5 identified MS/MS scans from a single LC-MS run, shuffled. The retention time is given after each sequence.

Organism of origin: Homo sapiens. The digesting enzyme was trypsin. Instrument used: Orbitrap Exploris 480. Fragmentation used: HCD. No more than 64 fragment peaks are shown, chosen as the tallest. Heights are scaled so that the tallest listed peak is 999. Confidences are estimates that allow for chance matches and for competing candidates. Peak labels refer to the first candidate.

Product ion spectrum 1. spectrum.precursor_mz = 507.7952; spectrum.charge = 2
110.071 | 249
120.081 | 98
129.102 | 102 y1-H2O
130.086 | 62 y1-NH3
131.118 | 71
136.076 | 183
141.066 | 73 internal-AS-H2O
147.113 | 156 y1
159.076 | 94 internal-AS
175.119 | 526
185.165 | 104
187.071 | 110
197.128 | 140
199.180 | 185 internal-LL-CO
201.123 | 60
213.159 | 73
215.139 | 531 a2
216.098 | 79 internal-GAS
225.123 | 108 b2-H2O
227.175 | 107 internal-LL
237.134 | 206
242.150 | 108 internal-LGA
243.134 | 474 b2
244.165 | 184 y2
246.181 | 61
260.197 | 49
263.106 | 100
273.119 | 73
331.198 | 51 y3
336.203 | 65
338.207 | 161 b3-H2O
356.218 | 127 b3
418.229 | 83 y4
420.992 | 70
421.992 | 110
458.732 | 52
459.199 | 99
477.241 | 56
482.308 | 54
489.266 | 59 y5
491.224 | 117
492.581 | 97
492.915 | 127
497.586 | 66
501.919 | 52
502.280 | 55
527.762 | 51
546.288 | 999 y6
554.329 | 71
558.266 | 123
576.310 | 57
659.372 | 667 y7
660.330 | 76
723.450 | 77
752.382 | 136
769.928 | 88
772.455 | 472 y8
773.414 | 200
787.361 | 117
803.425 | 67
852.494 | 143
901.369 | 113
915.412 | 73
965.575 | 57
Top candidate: ELLLGASSPK (near certain)
Likely co-fragmented peptide: HTGYVIELQHVVK (3+, m/z 508.28): 246.181 (y2) | 459.199 (b4) | 482.308 (y4) | 558.266 (b5) | 723.450 (y6) | 852.494 (y7) | 965.575 (y8)
Retention time: 29.4 min

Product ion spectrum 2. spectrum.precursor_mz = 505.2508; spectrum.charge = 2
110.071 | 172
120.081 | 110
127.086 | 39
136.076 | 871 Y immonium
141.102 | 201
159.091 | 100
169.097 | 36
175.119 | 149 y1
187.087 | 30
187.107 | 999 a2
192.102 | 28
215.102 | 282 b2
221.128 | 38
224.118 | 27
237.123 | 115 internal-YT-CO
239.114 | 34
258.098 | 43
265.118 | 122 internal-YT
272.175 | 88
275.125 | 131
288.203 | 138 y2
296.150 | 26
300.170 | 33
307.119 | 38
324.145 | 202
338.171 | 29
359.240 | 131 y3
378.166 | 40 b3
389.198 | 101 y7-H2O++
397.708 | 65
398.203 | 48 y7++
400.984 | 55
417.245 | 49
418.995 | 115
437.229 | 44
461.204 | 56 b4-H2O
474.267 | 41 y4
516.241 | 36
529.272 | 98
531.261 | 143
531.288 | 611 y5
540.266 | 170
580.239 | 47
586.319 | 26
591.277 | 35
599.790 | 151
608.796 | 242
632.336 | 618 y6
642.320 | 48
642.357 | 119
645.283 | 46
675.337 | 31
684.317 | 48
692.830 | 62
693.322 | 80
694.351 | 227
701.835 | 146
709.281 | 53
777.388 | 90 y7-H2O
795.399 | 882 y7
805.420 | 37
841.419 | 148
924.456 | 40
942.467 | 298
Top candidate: DVYTGDALR (near certain)
Likely co-fragmented peptide: SRLGDLYEEEM(+15.99)R (3+, m/z 505.24): 529.272 (b5) | 580.239 (y4) | 642.357 (b6) | 709.281 (y5) | 805.420 (b7)
Retention time: 27.8 min

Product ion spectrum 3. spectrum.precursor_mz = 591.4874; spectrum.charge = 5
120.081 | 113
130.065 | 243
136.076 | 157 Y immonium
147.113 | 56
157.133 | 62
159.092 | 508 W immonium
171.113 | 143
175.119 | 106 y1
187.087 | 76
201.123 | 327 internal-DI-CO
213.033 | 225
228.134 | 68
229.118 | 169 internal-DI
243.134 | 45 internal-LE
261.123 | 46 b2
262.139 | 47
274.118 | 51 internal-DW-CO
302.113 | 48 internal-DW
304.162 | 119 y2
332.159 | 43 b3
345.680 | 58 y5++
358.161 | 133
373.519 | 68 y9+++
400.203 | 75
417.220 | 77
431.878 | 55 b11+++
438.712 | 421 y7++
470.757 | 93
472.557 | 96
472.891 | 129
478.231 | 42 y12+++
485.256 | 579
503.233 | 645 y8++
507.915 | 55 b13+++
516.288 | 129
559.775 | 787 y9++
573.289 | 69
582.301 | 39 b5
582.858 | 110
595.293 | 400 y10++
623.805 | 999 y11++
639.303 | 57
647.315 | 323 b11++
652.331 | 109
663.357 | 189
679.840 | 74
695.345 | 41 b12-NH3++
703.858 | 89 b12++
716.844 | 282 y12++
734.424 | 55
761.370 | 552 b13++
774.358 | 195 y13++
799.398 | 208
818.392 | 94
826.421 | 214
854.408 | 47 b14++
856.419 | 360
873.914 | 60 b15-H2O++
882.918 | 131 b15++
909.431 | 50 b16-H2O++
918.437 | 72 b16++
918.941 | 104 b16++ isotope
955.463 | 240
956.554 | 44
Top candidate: YPALHKPENQDIDWGALEGETREER (near certain)
Retention time: 42.8 min

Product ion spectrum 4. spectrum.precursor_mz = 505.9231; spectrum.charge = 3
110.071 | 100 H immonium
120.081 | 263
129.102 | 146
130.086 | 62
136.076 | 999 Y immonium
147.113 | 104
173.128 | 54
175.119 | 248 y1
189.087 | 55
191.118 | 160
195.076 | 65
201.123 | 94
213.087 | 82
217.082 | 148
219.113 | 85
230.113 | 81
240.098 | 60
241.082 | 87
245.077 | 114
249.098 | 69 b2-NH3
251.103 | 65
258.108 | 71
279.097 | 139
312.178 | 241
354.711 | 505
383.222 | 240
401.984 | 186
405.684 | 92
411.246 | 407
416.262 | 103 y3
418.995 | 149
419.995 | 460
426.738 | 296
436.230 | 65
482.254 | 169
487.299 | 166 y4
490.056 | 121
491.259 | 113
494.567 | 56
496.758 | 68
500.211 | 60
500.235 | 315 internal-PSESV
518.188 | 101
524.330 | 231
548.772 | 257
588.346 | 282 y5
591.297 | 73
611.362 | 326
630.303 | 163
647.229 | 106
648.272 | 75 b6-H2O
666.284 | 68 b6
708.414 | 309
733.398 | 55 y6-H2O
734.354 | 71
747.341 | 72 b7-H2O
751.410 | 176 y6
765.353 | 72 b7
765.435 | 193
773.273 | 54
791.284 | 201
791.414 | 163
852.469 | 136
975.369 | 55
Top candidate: QHPSESVYTALQR (near certain)
Likely co-fragmented peptide: QEYDESGPSIVHR (3+, m/z 506.24): 258.108 (b2) | 312.178 (y2) | 411.246 (y3) | 524.330 (y4) | 611.362 (y5) | 708.414 (y6) | 765.435 (y7) | 852.469 (y8)
Retention time: 23.1 min

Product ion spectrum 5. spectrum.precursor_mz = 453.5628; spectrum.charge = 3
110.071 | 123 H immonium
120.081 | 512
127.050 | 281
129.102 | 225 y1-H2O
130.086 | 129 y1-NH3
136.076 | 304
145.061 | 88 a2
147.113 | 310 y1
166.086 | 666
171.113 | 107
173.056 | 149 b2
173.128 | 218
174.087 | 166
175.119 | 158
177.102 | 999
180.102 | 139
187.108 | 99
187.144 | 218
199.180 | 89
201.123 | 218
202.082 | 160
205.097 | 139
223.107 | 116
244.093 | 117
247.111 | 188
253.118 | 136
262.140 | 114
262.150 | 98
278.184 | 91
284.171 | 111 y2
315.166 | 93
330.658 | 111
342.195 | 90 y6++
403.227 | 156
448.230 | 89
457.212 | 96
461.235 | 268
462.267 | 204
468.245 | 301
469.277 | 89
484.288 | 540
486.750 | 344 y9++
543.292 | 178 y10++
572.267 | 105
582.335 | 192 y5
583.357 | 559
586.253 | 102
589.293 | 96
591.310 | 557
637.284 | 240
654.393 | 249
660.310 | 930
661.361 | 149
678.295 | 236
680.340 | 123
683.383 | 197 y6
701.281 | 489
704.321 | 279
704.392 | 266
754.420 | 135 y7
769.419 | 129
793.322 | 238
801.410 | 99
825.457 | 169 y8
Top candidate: GDTLM(+15.99)AATLGQHK (near certain)
Retention time: 17.5 min